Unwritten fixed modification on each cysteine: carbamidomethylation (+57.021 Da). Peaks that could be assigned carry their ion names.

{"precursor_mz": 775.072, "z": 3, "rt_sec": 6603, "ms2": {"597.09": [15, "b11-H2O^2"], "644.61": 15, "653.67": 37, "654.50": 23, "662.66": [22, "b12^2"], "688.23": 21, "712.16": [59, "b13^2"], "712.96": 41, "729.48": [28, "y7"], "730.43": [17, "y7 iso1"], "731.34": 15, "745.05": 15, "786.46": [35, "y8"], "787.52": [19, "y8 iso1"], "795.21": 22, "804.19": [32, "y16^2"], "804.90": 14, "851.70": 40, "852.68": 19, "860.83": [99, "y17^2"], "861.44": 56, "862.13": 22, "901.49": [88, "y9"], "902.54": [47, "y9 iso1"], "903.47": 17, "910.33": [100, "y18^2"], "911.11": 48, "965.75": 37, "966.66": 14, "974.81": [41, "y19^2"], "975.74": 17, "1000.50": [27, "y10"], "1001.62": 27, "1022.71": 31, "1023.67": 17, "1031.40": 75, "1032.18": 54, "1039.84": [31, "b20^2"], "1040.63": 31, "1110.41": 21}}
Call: VFEEVIAEIASIVDGPISGEVK + a sodium ion in place of a proton (+21.982 Da) (site open) (40%)
Precursor neutral mass: 2322.194 Da

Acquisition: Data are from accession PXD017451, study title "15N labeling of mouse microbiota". The study follows the in vivo turnover of gut microbiota proteins in mice by feeding a 15N-labelled diet and collecting stool over 10 time points. Heavy-labelled samples were mixed 1:1 with an unlabelled day 0 reference and analysed by metaproteomics with protein stable isotope probing. Stool protein extracted with SDS/urea buffer; day 0 light sample spiked 1:1 into each 15N-labelled sample; in-solution trypsin digestion; LC-MS/MS on LTQ Orbitrap Elite. Proteolytic enzyme: trypsin. MS2 spectra: CID, acquired on LTQ Orbitrap Elite. Fragment masses are of low resolution, good to about 0.5 m/z.